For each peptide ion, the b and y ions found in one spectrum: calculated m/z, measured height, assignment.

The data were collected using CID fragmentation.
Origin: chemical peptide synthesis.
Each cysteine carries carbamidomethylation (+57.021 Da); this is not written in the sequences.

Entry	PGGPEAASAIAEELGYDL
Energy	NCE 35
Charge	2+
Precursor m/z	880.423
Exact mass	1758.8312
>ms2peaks
[247.129]=1 (y2)
[309.156]=1 (b4)
[410.192]=3 (y3)
[438.198]=4 (b5)
[467.214]=8 (y4)
[509.235]=6 (b6)
[580.273]=25 (b7)
[580.298]=25 (y5)
[667.305]=10 (b8)
[709.340]=17 (y6)
[738.342]=23 (b9)
[838.383]=23 (y7)
[851.426]=100 (b10)
[909.420]=68 (y8)
[922.463]=28 (b11)
[1022.504]=26 (y9)
[1051.505]=25 (b12)
[1093.541]=9 (y10)
[1180.548]=30 (b13)
[1180.573]=30 (y11)
[1251.610]=5 (y12)
[1293.632]=25 (b14)
[1322.647]=4 (y13)
[1350.654]=18 (b15)
[1451.690]=1 (y14)
[1513.717]=9 (b16)
[1548.743]=1 (y15)
[1628.744]=1 (b17)

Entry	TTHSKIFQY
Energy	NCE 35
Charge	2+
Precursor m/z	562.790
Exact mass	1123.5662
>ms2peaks
[182.081]=2 (y1)
[203.103]=2 (b2)
[214.100]=1 (b4^2)
[278.148]=2 (b5^2)
[310.140]=3 (y2)
[334.690]=1 (b6^2)
[340.162]=4 (b3)
[349.697]=1 (y5^2)
[393.213]=1 (y6^2)
[408.224]=1 (b7^2)
[427.194]=3 (b4)
[457.208]=4 (y3)
[461.743]=100 (y7^2)
[472.253]=42 (b8^2)
[512.267]=8 (y8^2)
[555.289]=2 (b5)
[570.292]=1 (y4)
[668.373]=6 (b6)
[698.387]=5 (y5)
[785.419]=18 (y6)
[815.441]=9 (b7)
[922.478]=8 (y7)
[943.500]=6 (b8)
[1023.526]=1 (y8)

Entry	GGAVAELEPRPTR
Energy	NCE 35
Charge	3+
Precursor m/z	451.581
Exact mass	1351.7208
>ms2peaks
[138.587]=1 (y2^2)
[175.119]=1 (y1)
[186.087]=5 (b3)
[187.113]=1 (y3^2)
[265.164]=1 (y4^2)
[276.167]=1 (y2)
[285.156]=9 (b4)
[313.690]=6 (y5^2)
[356.193]=4 (b5)
[373.219]=1 (y3)
[378.212]=8 (y6^2)
[434.754]=8 (y7^2)
[485.235]=1 (b6)
[490.762]=1 (b10^2)
[499.275]=23 (y8^2)
[529.320]=1 (y4)
[534.793]=100 (y9^2)
[539.288]=1 (b11^2)
[584.328]=21 (y10^2)
[589.812]=1 (b12^2)
[598.320]=2 (b7)
[619.846]=3 (y11^2)
[626.373]=1 (y5)
[648.357]=1 (y12^2)
[727.362]=1 (b8)
[755.416]=1 (y6)
[824.415]=1 (b9)
[868.500]=1 (y7)

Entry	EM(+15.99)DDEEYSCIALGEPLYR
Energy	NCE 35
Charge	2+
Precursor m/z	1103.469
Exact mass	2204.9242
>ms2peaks
[338.182]=2 (y2)
[392.112]=1 (b3)
[451.266]=1 (y3)
[516.298]=1 (y9^2)
[548.319]=69 (y4)
[636.182]=2 (b5)
[639.829]=1 (y11^2)
[677.362]=10 (y5)
[721.361]=1 (y12^2)
[734.383]=100 (y6)
[765.224]=5 (b6)
[847.467]=42 (y7)
[850.403]=2 (y14^2)
[918.504]=60 (y8)
[928.288]=9 (b7)
[1015.320]=7 (b8)
[1031.588]=14 (y9)
[1175.350]=2 (b9)
[1191.619]=16 (y10)
[1278.651]=28 (y11)
[1288.434]=14 (b10)
[1359.472]=19 (b11)
[1441.714]=18 (y12)
[1472.556]=31 (b12)
[1529.577]=5 (b13)
[1570.757]=8 (y13)
[1658.620]=22 (b14)
[1699.800]=3 (y14)
[1755.672]=1 (b15)
[1814.827]=1 (y15)
[1868.756]=2 (b16)
[1929.854]=3 (y16)

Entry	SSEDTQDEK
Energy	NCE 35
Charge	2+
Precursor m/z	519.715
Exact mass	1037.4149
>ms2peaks
[147.113]=2 (y1)
[175.071]=19 (b2)
[260.124]=2 (y4^2)
[276.155]=25 (y2)
[304.114]=8 (b3)
[310.648]=3 (y5^2)
[368.161]=1 (y6^2)
[391.182]=29 (y3)
[419.141]=25 (b4)
[432.683]=22 (y7^2)
[476.199]=26 (y8^2)
[520.189]=1 (b5)
[620.289]=41 (y5)
[648.247]=10 (b6)
[735.316]=88 (y6)
[763.274]=31 (b7)
[864.358]=100 (y7)
[892.317]=11 (b8)
[951.390]=4 (y8)

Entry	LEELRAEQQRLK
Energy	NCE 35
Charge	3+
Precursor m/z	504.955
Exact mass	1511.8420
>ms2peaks
[147.113]=1 (y1)
[208.653]=1 (y3^2)
[243.134]=8 (b2)
[260.197]=1 (y2)
[272.682]=1 (y4^2)
[321.184]=1 (b5^2)
[336.711]=2 (y5^2)
[372.177]=1 (b3)
[401.233]=1 (y6^2)
[416.298]=1 (y3)
[421.224]=1 (b7^2)
[436.751]=1 (y7^2)
[485.254]=1 (b8^2)
[485.261]=1 (b4)
[514.802]=2 (y8^2)
[544.357]=2 (y4)
[549.283]=1 (b9^2)
[571.344]=10 (y9^2)
[627.333]=19 (b10^2)
[635.865]=100 (y10^2)
[641.362]=1 (b5)
[672.415]=1 (y5)
[683.875]=3 (b11^2)
[700.386]=43 (y11^2)
[712.399]=1 (b6)
[801.458]=1 (y6)
[841.441]=1 (b7)
[872.495]=1 (y7)
[969.500]=1 (b8)
[1028.596]=1 (y8)
[1097.559]=1 (b9)

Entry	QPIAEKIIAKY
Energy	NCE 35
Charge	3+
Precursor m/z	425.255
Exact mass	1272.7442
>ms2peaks
[182.081]=11 (y1)
[191.110]=1 (y3^2)
[226.119]=1 (b2)
[247.652]=19 (y4^2)
[304.194]=35 (y5^2)
[310.176]=4 (y2)
[339.203]=1 (b3)
[368.242]=100 (y6^2)
[381.213]=57 (y3)
[390.734]=1 (b7^2)
[410.240]=2 (b4)
[432.763]=17 (y7^2)
[468.282]=90 (y8^2)
[494.297]=79 (y4)
[524.824]=18 (y9^2)
[539.282]=5 (b5)
[546.842]=10 (b10^2)
[607.381]=11 (y5)
[667.377]=2 (b6)
[735.476]=1 (y6)
[864.519]=1 (y7)
[893.545]=1 (b8)

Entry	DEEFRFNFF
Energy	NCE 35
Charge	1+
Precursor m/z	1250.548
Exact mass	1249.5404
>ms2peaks
[374.119]=1 (b3)
[427.198]=1 (y3)
[521.188]=1 (b4)
[574.266]=1 (y4)
[677.289]=6 (b5)
[730.367]=5 (y5)
[824.357]=2 (b6)
[877.436]=61 (y6)
[938.400]=5 (b7)
[1006.478]=27 (y7)
[1085.469]=8 (b8)
[1135.521]=100 (y8)

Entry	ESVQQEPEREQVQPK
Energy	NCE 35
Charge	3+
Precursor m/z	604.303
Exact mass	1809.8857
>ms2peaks
[217.082]=1 (b2)
[236.150]=1 (y4^2)
[244.166]=5 (y2)
[300.179]=1 (y5^2)
[316.150]=1 (b3)
[364.701]=1 (y6^2)
[372.224]=4 (y3)
[442.751]=9 (y7^2)
[444.209]=2 (b4)
[471.293]=6 (y4)
[507.272]=2 (y8^2)
[542.257]=1 (b9^2)
[555.799]=82 (y9^2)
[572.267]=3 (b5)
[599.351]=1 (y5)
[606.778]=1 (b10^2)
[620.320]=67 (y10^2)
[670.807]=1 (b11^2)
[684.349]=100 (y11^2)
[701.310]=1 (b6)
[728.394]=2 (y6)
[748.379]=31 (y12^2)
[784.371]=1 (b13^2)
[797.913]=9 (y13^2)
[798.363]=9 (b7)
[832.897]=1 (b14^2)
[841.429]=1 (y14^2)
[884.495]=1 (y7)
[927.405]=1 (b8)
[1013.537]=1 (y8)
[1110.590]=1 (y9)

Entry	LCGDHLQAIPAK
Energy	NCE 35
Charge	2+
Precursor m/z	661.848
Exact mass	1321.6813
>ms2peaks
[218.150]=3 (y2)
[274.122]=4 (b2)
[314.195]=1 (y6^2)
[315.203]=53 (y3)
[331.143]=1 (b3)
[428.287]=6 (y4)
[439.266]=2 (y8^2)
[446.170]=5 (b4)
[448.208]=1 (b8^2)
[496.780]=3 (y9^2)
[499.324]=8 (y5)
[504.750]=1 (b9^2)
[525.291]=8 (y10^2)
[553.277]=3 (b10^2)
[583.229]=5 (b5)
[588.795]=3 (b11^2)
[605.306]=15 (y11^2)
[627.382]=10 (y6)
[696.313]=9 (b6)
[740.466]=7 (y7)
[824.372]=8 (b7)
[877.525]=11 (y8)
[895.409]=15 (b8)
[992.552]=2 (y9)
[1008.493]=100 (b9)
[1049.574]=17 (y10)
[1105.546]=1 (b10)
[1176.583]=5 (b11)
[1209.604]=1 (y11)

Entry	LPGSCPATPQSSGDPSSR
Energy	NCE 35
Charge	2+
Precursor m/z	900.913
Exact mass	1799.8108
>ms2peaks
[262.151]=1 (y2)
[268.166]=1 (b3)
[349.183]=1 (y3)
[355.198]=2 (b4)
[446.236]=100 (y4)
[509.233]=1 (y10^2)
[515.228]=11 (b5)
[561.263]=1 (y5)
[595.276]=1 (y12^2)
[612.281]=1 (b6)
[618.284]=4 (y6)
[643.802]=5 (y13^2)
[683.318]=5 (b7)
[705.316]=5 (y7)
[723.818]=5 (y14^2)
[767.334]=6 (y15^2)
[784.366]=22 (b8)
[792.348]=8 (y8)
[795.844]=2 (y16^2)
[844.371]=43 (y17^2)
[881.419]=1 (b9)
[920.407]=1 (y9)
[1009.477]=4 (b10)
[1017.460]=100 (y10)
[1096.509]=2 (b11)
[1118.507]=20 (y11)
[1183.541]=2 (b12)
[1189.544]=5 (y12)
[1240.563]=1 (b13)
[1286.597]=62 (y13)
[1355.590]=71 (b14)
[1446.628]=5 (y14)
[1533.660]=2 (y15)
[1539.674]=1 (b16)
[1590.681]=6 (y16)